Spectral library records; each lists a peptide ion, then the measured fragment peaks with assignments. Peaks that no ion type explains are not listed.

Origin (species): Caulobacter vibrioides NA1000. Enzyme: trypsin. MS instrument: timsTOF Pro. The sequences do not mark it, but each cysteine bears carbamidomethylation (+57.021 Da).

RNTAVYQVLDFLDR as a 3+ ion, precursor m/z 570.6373
292.127	12	internal YQ
403.230	6	y3
494.268	9	y8-H2O 2+
514.310	4	a5
542.311	43	b5
550.300	9	y4
645.343	8	b11-H2O 2+
648.299	12	y5-NH3
665.326	100	y5
677.375	7	a6
705.375	15	b6
778.409	9	y6
805.436	6	a7
833.422	37	b7
877.469	23	y7
932.502	7	b8
Confidence: 0.99

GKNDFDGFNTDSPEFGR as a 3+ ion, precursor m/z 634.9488
331.125	2	internal NTD
377.147	3	internal NDF
379.210	13	y3
415.194	5	b4
508.252	17	y4
545.236	2	b5-NH3
562.263	6	b5
588.280	2	y5-NH3
605.305	100	y5
606.254	4	b11 2+
640.760	4	b12-H2O 2+
659.274	4	b6-H2O
677.290	14	b6
692.337	57	y6
717.286	3	b7-NH3
734.310	15	b7
789.353	6	y7-H2O
807.364	40	y7
853.385	10	a8
881.380	19	b8
890.399	9	y8-H2O
908.412	21	y8
977.407	5	b9-H2O
995.422	12	b9
1004.440	20	y9-H2O
1022.455	10	y9
1078.455	6	b10-H2O
1096.471	11	b10
1194.478	6	b11-NH3
1211.499	8	b11
1280.510	10	b12-H2O
1298.532	5	b12
1471.625	2	y13-NH3
1699.693	2	y15-H2O
Confidence: 0.99

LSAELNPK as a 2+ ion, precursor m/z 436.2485
226.155	3	y2-H2O
228.131	4	internal LN
244.162	44	y2
254.146	5	b3-H2O
288.119	4	internal SAE
314.171	11	internal AEL
336.187	4	y6 2+
341.178	12	y3-NH3
358.206	9	y3
383.195	9	b4-H2O
401.204	4	b4
471.286	17	y4
600.333	36	y5
654.348	12	y6-NH3
671.373	81	y6
758.404	100	y7
Confidence: 0.99

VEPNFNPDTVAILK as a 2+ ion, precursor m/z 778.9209
260.198	1	y2
296.125	1	internal PDT-H2O
314.134	2	internal PDT
359.171	2	internal PNF
373.286	2	y3
444.322	2	y4
473.212	6	internal PNFN
484.240	2	internal PDTVA
597.324	2	internal PDTVAI
644.435	5	y6
685.298	3	internal PNFNPD
720.882	1	y13-NH3 2+
759.455	2	y7
856.516	25	y8
970.549	8	y9
1117.626	10	y10
1231.679	4	y11
1311.704	5	y12-NH3
1328.728	100	y12
Confidence: 0.99